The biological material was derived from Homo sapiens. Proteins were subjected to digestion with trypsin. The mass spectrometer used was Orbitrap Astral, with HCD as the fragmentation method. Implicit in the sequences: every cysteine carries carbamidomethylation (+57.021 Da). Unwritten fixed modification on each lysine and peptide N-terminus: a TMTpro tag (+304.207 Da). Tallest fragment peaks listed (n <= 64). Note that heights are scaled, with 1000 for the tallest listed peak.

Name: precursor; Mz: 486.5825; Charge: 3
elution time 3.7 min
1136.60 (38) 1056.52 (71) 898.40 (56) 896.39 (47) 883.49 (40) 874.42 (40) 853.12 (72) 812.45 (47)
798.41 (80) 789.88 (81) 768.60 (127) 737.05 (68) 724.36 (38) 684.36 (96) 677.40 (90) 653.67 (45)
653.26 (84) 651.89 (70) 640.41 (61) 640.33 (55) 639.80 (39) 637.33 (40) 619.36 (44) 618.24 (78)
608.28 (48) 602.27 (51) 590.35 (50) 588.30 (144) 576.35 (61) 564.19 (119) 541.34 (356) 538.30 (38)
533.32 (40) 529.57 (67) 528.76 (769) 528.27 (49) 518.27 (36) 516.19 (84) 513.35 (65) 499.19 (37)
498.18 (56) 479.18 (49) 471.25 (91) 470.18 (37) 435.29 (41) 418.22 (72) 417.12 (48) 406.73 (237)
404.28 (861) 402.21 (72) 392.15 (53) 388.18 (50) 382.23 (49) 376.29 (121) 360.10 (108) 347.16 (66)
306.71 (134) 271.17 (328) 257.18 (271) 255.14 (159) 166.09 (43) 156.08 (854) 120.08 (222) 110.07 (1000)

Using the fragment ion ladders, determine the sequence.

Converting the precursor at m/z 486.5825 (3+) to neutral mass gives 1456.726 Da.

From a start of water plus a proton (19.018), the y ions read from the C-terminal end:
y1 156.08: +137.06 = H
y2 255.14: +99.06 = V
y3 402.21: +147.07 = F
Difference between MH+ and the last y ion: 1055.52 = residues left unassigned

The b ladder begins at 1.007 (a proton) and is read from the N-terminus:
b1 404.28: +403.27 = V with the terminal +304.21
b2 541.34: +137.06 = H
b3 640.41: +99.07 = V
b5 812.45: +172.04 = maybe D + G; order not shown
b7 1056.52: +244.07 = maybe D + E, or M(+15.99) + P; order not shown
MH+ minus water minus the last b ion: 383.20 = residues left unassigned

Partial sequence: VHV[172.04][244.07]FVH.

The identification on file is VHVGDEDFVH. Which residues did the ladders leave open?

Gap 172.04 -> GD (172.048)
Gap 244.07 -> ED (244.070)
Whole peptide: calculated 1456.727 Da, measured 1456.726.

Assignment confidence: 99%
Annotation:
156.08  y1 +H
255.14  y2 +V
402.21  y3 +F
404.28  b1 +V
541.34  b2 +H
271.17  b2++
640.41  b3 +V
812.45  b5 +GD
406.73  b5++
471.25  b6++ +E
1056.52  b7 +D
528.76  b7++
376.29  a1
513.35  a2
360.10  DED internal
417.12  GDED internal
110.07  imm. H
120.08  imm. F